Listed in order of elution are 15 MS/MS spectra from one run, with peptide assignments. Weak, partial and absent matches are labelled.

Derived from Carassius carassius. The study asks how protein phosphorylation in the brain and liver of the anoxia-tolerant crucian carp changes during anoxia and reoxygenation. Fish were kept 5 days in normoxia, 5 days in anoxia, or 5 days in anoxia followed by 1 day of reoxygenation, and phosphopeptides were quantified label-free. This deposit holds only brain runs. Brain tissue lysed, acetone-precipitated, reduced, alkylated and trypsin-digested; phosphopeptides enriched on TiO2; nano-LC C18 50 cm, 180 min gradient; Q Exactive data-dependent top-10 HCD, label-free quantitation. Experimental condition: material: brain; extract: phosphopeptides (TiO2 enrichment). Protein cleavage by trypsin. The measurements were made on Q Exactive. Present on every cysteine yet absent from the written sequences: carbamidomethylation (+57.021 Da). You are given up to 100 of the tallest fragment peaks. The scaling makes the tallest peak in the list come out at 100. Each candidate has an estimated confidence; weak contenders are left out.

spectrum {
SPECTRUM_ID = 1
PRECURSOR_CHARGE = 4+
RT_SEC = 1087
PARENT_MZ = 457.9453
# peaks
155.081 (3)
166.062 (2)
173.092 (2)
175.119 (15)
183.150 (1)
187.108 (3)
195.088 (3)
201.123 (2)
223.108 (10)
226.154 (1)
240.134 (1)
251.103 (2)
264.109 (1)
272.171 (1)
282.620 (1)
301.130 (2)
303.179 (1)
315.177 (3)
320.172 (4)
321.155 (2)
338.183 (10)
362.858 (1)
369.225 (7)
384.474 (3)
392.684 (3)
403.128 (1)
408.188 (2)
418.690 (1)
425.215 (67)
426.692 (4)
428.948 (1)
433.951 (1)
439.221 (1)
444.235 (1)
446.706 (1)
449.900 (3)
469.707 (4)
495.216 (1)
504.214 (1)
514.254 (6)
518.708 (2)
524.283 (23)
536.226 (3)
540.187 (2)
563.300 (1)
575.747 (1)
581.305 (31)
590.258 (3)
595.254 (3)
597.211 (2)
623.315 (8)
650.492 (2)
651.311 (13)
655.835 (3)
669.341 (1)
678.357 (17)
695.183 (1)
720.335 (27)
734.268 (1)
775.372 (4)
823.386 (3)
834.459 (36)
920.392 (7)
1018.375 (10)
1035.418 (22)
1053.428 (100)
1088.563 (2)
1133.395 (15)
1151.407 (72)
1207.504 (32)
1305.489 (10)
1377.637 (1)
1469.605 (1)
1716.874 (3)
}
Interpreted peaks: 175.119 y_1 | 338.183 y_2 | 425.215 y_3 | 524.283 y_4 | 581.305 y_5 | 678.357 y_6 | 320.172 b_2 | 514.254 b_4 | 651.311 b_5 | 1151.407 b_9 | 384.474 b_9^3 | 1305.489 b_11 | 321.155 y_2-NH3 | 408.188 y_3-NH3 | 563.300 y_5-H2O | 775.372 y_7-H2O | 439.221 b_3-H2O | 720.335 b_6-H3PO4 | 1018.375 b_8-H2O | 469.707 b_8-H3PO4^2 | 1053.428 b_9-H3PO4 | 1133.395 b_9-H2O | 575.747 b_10-H3PO4^2 | 1207.504 b_11-H3PO4 | 623.315 a_5 | 155.081 int PG | 187.108 int VS | 195.088 int HG | 223.108 int SY-CO | 251.103 int SY | 301.130 int YH
Suggested sequence: RYHGHS[+79.9663]MSDPGVSYR (prob. 0.90); RYHGHSMS[+79.9663]DPGVSYR (prob. 0.10)
The peaks do not settle the modification site.
Modifications: phosphorylation on S6
Calculated monoisotopic mass: 1827.7512 Da

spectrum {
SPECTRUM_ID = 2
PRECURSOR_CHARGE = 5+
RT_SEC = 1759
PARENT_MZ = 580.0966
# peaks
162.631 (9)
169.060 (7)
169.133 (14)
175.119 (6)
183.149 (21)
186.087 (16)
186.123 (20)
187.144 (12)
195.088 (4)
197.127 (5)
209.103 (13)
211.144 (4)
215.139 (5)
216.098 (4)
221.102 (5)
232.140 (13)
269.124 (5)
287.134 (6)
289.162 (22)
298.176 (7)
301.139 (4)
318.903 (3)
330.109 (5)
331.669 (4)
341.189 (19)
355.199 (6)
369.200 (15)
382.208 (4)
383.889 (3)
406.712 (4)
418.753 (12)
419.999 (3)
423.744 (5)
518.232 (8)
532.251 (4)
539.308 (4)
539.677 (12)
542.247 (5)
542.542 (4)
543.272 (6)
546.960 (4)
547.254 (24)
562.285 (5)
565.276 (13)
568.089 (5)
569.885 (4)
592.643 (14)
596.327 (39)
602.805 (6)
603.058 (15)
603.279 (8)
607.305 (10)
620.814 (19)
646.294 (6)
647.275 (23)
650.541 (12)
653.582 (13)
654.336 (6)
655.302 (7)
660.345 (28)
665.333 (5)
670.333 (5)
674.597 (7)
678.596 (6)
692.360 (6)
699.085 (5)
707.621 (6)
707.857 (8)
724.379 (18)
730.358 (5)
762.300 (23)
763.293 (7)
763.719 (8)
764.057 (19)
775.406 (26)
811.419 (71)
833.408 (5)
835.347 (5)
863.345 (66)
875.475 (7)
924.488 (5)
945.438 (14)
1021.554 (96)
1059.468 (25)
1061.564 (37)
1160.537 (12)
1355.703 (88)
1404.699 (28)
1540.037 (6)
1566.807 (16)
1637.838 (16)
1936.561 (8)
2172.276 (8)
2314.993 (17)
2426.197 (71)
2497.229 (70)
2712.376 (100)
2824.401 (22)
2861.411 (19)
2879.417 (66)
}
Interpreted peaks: 175.119 y_1 | 232.140 y_2 | 369.200 y_3 | 539.308 y_5 | 596.327 y_6 | 724.379 y_7 | 811.419 y_8 | 924.488 y_9 | 1021.554 y_10 | 341.189 y_10^3 | 383.889 y_11^3 | 1566.807 y_15 | 1637.838 y_16 | 763.719 y_22^3 | 2426.197 y_23 | 2497.229 y_24 | 186.087 b_2 | 287.134 b_3 | 775.406 y_15-NH3^2 | 1404.699 y_27-NH3^2 | 169.060 b_2-NH3 | 269.124 b_3-H2O | 382.208 b_4-H2O | 298.176 int PIS | 764.057 y_22^3+i
Suggested sequence: ANTIAHTDINAHACVTGKPISQGGIHGR (prob. 0.99)
Modifications: only the fixed ones
Calculated monoisotopic mass: 2895.4522 Da

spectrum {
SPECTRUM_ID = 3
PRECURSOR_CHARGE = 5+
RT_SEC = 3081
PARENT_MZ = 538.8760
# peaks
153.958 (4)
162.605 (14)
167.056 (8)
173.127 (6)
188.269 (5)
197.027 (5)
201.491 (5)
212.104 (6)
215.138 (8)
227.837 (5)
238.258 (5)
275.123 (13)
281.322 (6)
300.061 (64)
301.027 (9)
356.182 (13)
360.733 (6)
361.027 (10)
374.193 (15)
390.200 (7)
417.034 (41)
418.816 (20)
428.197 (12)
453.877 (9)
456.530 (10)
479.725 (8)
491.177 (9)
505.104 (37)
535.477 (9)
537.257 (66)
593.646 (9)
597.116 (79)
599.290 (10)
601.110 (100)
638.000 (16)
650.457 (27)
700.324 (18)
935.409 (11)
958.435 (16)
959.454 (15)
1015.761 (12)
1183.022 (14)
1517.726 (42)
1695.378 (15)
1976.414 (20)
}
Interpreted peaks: 958.435 y_9 | 479.725 y_9^2 | 700.324 y_13^2 | 638.000 y_18^3 | 275.123 b_2 | 374.193 b_3 | 537.257 b_4 | 390.200 b_6^2 | 356.182 b_3-H2O | 535.477 precursor-NH3^5
Suggested sequence: HHVYLEGTLLKPNMVTAGHSCPTK (prob. 0.90)
Modifications: only the fixed ones
Calculated monoisotopic mass: 2689.3469 Da

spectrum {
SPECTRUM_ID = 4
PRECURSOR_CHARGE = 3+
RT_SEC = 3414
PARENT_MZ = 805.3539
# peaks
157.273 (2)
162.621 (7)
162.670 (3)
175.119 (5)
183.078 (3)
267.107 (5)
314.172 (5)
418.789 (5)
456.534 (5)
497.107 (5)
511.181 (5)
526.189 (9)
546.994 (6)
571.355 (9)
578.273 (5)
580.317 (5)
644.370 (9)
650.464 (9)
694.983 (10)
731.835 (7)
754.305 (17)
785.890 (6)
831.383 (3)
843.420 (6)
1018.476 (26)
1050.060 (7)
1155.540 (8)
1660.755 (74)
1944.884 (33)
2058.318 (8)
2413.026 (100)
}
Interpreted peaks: 175.119 y_1 | 644.370 y_5 | 1018.476 y_9 | 1155.540 y_10 | 578.273 y_10^2 | 731.835 y_13^2 | 1660.755 y_15 | 694.983 y_19^3 | 526.189 b_5 | 754.305 b_7 | 314.172 y_5-NH3^2 | 267.107 int EH
Suggested sequence: SDEHGIDPTGSYHGDSDLQLDR (prob. 0.90)
Modifications: none
Calculated monoisotopic mass: 2413.0418 Da

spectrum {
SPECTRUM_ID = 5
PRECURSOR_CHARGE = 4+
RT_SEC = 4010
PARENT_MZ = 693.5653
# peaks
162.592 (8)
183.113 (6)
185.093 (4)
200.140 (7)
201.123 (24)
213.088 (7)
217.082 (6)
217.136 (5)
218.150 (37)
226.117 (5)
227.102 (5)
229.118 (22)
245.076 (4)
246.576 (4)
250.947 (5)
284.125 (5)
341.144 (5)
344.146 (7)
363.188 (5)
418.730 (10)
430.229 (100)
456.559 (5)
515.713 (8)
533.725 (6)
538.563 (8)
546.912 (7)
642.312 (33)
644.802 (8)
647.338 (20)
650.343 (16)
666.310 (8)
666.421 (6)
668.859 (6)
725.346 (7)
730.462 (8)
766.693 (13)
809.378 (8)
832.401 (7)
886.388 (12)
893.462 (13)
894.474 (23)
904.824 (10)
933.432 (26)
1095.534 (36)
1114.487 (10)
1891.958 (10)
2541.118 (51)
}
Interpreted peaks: 218.150 y_2 | 430.229 y_4 | 642.312 y_6 | 1095.534 y_10 | 933.432 y_16^2 | 809.378 y_21^3 | 2541.118 y_22 | 229.118 b_2 | 344.146 b_3 | 886.388 b_15^2 | 200.140 y_2-H2O | 201.123 a_2 | 185.093 int PD-CO | 213.088 int PD | 217.082 int ES | 227.102 int PE | 245.076 int DE | 284.125 int PDA | 341.144 int PEN | 666.310 int PENIPD
Suggested sequence: IDDESDTKPEDWDKPENIPDPDAK at M+2 (prob. 0.90)
Modifications: none
Calculated monoisotopic mass: 2768.2301 Da

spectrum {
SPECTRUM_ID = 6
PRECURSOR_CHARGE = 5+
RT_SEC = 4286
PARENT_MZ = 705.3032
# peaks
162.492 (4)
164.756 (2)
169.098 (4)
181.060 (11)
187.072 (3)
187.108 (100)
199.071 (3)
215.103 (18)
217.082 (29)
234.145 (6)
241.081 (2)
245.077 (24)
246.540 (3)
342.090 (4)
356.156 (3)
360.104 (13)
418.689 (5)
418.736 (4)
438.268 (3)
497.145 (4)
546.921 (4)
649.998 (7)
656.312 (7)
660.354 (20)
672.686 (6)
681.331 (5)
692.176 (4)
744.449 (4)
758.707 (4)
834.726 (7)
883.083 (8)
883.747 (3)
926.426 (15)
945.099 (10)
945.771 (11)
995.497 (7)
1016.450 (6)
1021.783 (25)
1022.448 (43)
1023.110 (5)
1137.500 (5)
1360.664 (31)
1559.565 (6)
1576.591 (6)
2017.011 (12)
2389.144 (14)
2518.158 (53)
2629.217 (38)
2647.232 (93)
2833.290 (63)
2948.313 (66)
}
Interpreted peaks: 234.145 y_2 | 660.354 y_6 | 995.497 y_9 | 1360.664 y_12 | 672.686 y_17^3 | 758.707 y_19^3 | 2389.144 y_20 | 2518.158 y_21 | 2647.232 y_22 | 883.083 y_22^3 | 2833.290 y_24 | 945.099 y_24^3 | 2948.313 y_25 | 1021.783 y_26^3 | 215.103 b_2 | 2629.217 y_22-H2O | 187.108 a_2 | 187.072 int GE | 199.071 int ES-H2O | 217.082 int ES | 245.077 int DE | 360.104 int DED
Suggested sequence: DVDEDDGEEEDEEEREIKPMHSTFPESLSK at M+1 (prob. 0.90)
Modifications: none
Calculated monoisotopic mass: 3520.4948 Da

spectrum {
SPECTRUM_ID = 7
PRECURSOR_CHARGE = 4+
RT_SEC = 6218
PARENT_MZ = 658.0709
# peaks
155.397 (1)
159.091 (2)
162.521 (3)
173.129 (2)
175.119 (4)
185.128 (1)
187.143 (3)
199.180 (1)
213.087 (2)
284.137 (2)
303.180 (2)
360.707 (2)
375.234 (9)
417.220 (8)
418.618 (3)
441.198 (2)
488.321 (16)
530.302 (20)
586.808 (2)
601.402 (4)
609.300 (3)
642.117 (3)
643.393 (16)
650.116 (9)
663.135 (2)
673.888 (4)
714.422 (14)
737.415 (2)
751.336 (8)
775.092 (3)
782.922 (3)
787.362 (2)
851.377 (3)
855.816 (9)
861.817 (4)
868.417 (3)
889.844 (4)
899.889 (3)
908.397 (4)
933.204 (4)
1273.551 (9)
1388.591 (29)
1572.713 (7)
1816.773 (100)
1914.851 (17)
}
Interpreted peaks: 175.119 y_1 | 303.180 y_2 | 417.220 y_3 | 530.302 y_4 | 643.393 y_5 | 714.422 y_6 | 1273.551 b_10 | 1388.591 b_11 | 751.336 b_12^2 | 1572.713 b_13 | 851.377 b_14^2 | 1816.773 b_15 | 899.889 b_15-H2O^2 | 185.128 int LA
Suggested sequence: DRDQMQVERDN[+0.9840]LAEDVALLNQR (prob. 0.85); anything else (prob. 0.15)
Modifications: deamidation on N11
Calculated monoisotopic mass: 2628.2562 Da

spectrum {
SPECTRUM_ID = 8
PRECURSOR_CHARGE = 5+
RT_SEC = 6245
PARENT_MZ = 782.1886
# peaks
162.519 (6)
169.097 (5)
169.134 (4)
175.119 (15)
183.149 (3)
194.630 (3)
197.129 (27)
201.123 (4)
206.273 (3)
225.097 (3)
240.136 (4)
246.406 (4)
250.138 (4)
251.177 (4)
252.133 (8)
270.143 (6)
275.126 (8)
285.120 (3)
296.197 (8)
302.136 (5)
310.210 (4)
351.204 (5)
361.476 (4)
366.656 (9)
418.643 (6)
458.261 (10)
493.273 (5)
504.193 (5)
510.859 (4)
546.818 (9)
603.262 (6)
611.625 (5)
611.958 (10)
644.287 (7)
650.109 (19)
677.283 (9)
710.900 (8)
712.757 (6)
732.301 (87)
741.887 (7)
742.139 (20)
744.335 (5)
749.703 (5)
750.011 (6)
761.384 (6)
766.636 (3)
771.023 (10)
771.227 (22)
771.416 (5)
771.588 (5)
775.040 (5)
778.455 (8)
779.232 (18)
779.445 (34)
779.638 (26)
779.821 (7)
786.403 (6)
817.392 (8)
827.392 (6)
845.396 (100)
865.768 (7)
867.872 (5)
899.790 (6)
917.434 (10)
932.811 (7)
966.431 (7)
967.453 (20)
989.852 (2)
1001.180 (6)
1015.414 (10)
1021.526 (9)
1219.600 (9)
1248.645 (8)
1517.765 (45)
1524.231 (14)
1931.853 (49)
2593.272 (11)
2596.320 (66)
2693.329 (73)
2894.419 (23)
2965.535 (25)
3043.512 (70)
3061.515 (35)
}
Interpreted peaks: 175.119 y_1 | 1517.765 y_12 | 2593.272 y_22 | 2894.419 y_25 | 2965.535 y_26 | 1021.526 y_27^3 | 275.126 b_2 | 504.193 b_4 | 603.262 b_5 | 302.136 b_5^2 | 732.301 b_6 | 366.656 b_6^2 | 845.396 b_7 | 546.818 y_9-NH3^2 | 827.392 b_7-H2O | 817.392 a_7 | 252.133 int PAT-H2O | 270.143 int PAT
Suggested sequence: HHNDVEIPATVTGVGLEEKDTFPECPLHFLAQKR with a sodium ion in place of a proton (+21.982 Da); the site is not settled (prob. 0.40); anything else (prob. 0.60)

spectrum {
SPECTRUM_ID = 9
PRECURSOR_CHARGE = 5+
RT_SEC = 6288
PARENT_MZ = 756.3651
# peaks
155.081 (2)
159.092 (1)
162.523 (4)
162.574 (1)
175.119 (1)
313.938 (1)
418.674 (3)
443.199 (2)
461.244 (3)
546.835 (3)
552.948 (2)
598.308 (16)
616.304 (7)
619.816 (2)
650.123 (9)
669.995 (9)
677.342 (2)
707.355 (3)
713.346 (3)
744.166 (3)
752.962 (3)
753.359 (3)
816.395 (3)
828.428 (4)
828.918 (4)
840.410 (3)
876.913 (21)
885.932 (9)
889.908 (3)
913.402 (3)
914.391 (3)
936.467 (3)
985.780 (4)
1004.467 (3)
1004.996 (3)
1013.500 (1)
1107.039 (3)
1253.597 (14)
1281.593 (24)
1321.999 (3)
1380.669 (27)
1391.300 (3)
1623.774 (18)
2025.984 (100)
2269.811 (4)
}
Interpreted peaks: 175.119 y_1 | 461.244 y_4 | 598.308 y_5 | 828.428 y_14^2 | 885.932 y_15^2 | 936.467 y_16^2 | 2025.984 y_18 | 1013.500 y_18^2 | 616.304 b_6 | 913.402 b_8 | 1281.593 b_12 | 1380.669 b_13 | 1623.774 b_15 | 876.913 b_16^2 | 1004.467 b_19^2 | 669.995 b_19^3 | 1004.996 y_18-NH3^2 | 752.962 precursor-NH3^5 | 155.081 int GP | 159.092 imm W
Suggested sequence: SGTRVDCHTGPIVWGEPGTN[+0.9840]GQHAFYQLIHQGTR (prob. 0.85); anything else (prob. 0.15)
Modifications: deamidation on N20
Calculated monoisotopic mass: 3776.7866 Da

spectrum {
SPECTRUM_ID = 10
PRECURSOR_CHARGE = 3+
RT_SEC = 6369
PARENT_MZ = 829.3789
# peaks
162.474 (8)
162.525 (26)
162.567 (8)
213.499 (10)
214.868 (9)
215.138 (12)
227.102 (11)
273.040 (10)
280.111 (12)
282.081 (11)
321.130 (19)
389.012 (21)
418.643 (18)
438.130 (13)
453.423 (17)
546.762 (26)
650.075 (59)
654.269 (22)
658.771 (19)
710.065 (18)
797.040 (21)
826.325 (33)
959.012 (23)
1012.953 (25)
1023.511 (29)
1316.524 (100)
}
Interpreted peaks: 654.269 y_5 | 826.325 y_7 | 1316.524 y_11 | 658.771 y_11^2 | 215.138 b_2 | 1023.511 b_9
Suggested sequence: ITHSPLTICFPEYTGDN[+0.9840]NYDK (prob. 0.45); ITHSPLTICFPEYTGDNN[+0.9840]YDK (prob. 0.40); anything else (prob. 0.15)
The peaks do not settle the modification site.

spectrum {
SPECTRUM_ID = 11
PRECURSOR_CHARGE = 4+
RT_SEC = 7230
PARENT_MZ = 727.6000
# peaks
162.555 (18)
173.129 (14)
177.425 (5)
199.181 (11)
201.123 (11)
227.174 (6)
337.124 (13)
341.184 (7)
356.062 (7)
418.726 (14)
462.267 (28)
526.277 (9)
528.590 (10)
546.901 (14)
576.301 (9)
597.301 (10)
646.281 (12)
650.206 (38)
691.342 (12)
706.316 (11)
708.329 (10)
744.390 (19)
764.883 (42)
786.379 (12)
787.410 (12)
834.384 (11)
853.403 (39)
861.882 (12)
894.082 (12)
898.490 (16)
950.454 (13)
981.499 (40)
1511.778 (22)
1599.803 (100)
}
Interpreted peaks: 462.267 y_4 | 853.403 y_7 | 981.499 y_8 | 576.301 y_10^2 | 691.342 y_12^2 | 764.883 y_13^2 | 1599.803 y_14 | 894.082 y_23^3 | 227.174 b_2 | 950.454 b_8 | 199.181 a_2 | 173.129 int SI-CO | 201.123 int SI
Suggested sequence: LLEAHEEQNNEAFTEAVKEFDSISR at M+1 (prob. 0.85); anything else (prob. 0.15)
Modifications: none
Calculated monoisotopic mass: 2905.3730 Da

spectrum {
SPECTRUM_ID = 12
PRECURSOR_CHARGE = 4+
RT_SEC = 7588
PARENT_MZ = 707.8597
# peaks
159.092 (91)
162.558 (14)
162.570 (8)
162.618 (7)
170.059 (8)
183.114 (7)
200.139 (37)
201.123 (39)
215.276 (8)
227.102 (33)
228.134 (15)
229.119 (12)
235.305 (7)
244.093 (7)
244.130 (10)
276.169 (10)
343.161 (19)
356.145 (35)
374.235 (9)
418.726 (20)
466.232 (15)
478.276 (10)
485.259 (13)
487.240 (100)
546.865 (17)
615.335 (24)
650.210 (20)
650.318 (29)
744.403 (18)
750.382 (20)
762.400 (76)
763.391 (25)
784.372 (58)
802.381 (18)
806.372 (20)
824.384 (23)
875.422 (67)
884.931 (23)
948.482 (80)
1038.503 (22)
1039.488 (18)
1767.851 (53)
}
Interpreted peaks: 487.240 y_4 | 615.335 y_5 | 762.400 y_6 | 948.482 y_7 | 228.134 b_2 | 478.276 b_4 | 824.384 b_8 | 784.372 b_15^2 | 1767.851 b_17 | 466.232 y_7-NH3^2 | 806.372 b_8-H2O | 875.422 b_17-H2O^2 | 200.139 a_2 | 183.114 int IS-H2O | 201.123 int IS | 227.102 int PE | 276.169 int FK | 356.145 int PEE | 159.092 imm W
Suggested sequence: NIIHGSDSVDSANKEISLWFKPEEL (prob. 0.90)
Modifications: none
Calculated monoisotopic mass: 2827.4028 Da

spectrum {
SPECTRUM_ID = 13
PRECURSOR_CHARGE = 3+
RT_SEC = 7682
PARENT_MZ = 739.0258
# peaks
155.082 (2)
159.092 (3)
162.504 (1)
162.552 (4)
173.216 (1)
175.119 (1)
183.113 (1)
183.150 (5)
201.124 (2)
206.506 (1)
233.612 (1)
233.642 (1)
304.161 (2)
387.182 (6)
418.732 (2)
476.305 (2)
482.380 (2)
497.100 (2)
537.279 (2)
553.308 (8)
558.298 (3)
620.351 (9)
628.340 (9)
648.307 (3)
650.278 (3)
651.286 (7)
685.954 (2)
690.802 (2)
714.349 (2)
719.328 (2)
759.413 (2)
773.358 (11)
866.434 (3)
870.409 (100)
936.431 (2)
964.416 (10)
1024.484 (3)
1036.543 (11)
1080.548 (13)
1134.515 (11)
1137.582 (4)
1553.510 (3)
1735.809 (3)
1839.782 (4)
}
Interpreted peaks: 175.119 y_1 | 304.161 y_2 | 773.358 y_6 | 387.182 y_6^2 | 870.409 y_7 | 1080.548 y_9 | 651.286 b_5 | 964.416 b_8 | 1134.515 b_10 | 553.308 b_5-H3PO4 | 866.434 b_8-H3PO4 | 1036.543 b_10-H3PO4 | 155.082 int GP | 159.092 imm W
Suggested sequence: RVS[+79.9663]LDPTDLGPLPPGWEER at M+1 (prob. 0.90)
Modifications: phosphorylation on S3
Calculated monoisotopic mass: 2213.0518 Da

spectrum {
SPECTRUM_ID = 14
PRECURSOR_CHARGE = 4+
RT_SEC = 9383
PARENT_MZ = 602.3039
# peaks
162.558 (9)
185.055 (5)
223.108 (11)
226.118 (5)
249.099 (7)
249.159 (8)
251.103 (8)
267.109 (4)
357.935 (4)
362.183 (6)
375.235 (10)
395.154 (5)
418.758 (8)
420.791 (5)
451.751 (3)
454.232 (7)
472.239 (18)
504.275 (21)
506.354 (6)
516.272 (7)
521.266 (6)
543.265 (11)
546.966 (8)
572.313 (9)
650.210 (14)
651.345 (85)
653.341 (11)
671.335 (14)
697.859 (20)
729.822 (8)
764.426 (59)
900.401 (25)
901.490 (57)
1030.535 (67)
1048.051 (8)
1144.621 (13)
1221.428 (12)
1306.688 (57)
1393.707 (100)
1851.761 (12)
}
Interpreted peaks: 375.235 y_3 | 504.275 y_4 | 651.345 y_5 | 764.426 y_6 | 901.490 y_7 | 1030.535 y_8 | 572.313 y_9^2 | 1306.688 y_10 | 1393.707 y_11 | 472.239 b_4 | 671.335 b_6 | 900.401 b_8 | 454.232 b_4-H2O | 223.108 int SY-CO | 249.099 int EH-H2O | 251.103 int SY | 267.109 int EH
Suggested sequence: N[+0.9840]DKLAQDNLSYIEHIFEISR (prob. 0.95)
Modifications: deamidation on N1
Calculated monoisotopic mass: 2405.1863 Da

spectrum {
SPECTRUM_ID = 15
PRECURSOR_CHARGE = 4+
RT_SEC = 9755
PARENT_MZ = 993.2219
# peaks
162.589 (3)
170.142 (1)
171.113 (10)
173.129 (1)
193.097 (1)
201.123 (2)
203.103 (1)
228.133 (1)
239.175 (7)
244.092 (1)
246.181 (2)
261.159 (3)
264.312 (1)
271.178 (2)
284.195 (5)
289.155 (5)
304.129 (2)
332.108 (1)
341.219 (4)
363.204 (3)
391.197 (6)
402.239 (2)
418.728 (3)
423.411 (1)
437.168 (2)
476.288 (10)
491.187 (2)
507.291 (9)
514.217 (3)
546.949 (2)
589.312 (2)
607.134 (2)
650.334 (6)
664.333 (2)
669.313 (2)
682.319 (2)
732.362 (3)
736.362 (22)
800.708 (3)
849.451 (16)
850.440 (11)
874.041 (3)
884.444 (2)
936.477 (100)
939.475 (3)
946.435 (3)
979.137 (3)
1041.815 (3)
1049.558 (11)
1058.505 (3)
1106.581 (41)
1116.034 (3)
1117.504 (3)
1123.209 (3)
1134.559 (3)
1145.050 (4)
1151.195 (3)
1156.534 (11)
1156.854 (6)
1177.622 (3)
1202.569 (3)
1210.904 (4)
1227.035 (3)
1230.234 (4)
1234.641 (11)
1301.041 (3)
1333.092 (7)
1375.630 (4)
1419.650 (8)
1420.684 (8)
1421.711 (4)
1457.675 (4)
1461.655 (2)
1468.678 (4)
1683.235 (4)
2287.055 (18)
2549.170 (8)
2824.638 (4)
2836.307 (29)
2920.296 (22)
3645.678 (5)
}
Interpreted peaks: 246.181 y_2 | 507.291 y_4 | 736.362 y_6 | 849.451 y_7 | 936.477 y_8 | 1049.558 y_9 | 1106.581 y_10 | 1177.622 y_11 | 589.312 y_11^2 | 1234.641 y_12 | 1420.684 y_14 | 884.444 y_17^2 | 2287.055 y_22 | 800.708 y_23^3 | 2836.307 y_27 | 979.137 y_28^3 | 171.113 b_2 | 284.195 b_3 | 341.219 b_4 | 1134.559 b_11 | 1333.092 b_25^2 | 173.129 int SI-CO | 201.123 int SI | 228.133 int LN | 244.092 int DAG | 261.159 int FI | 332.108 int EDS | 437.168 int SSDF | 491.187 int NDNF
Suggested sequence: GILGYTEDSVVSSDFIGDTHSSIFDAGAGISLNDNFVK with a sodium ion in place of a proton (+21.982 Da); the site is not settled (prob. 0.90)